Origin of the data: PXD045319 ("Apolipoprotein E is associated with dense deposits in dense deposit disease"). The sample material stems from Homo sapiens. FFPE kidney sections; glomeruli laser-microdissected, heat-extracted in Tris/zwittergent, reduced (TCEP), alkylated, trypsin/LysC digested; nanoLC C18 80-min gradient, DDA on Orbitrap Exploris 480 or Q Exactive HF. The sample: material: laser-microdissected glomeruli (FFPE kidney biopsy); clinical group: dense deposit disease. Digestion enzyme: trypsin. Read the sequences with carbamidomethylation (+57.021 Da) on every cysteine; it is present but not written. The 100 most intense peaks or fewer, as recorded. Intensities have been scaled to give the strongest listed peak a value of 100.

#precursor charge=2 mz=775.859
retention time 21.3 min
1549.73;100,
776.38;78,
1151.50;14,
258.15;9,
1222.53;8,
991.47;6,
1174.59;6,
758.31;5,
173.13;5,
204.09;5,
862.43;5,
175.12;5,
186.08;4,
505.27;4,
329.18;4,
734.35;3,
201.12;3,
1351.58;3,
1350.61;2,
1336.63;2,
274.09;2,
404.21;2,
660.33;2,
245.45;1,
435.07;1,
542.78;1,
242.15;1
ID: SLGAACEQTQTEGAK
Match probability: 99%
Other candidates: n/a
PTMs: only the fixed ones; Calculated monoisotopic mass: 1549.7042 Da; Backbone bonds with an ion: 9 of 14; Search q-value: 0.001; Protein match: Complement component C8 alpha chain (C8A, P07357); Protein positions: 523-537; Measured neutral mass: 1549.703 Da
Interpreted peaks:
173.13,a2
201.12,b2
242.15,int(LGA)
258.15,b3
329.18,b4
404.21,y4
505.27,y5
734.35,y7
862.43,y8
991.47,y9
1151.50,y10
1222.53,y11
1350.61,y13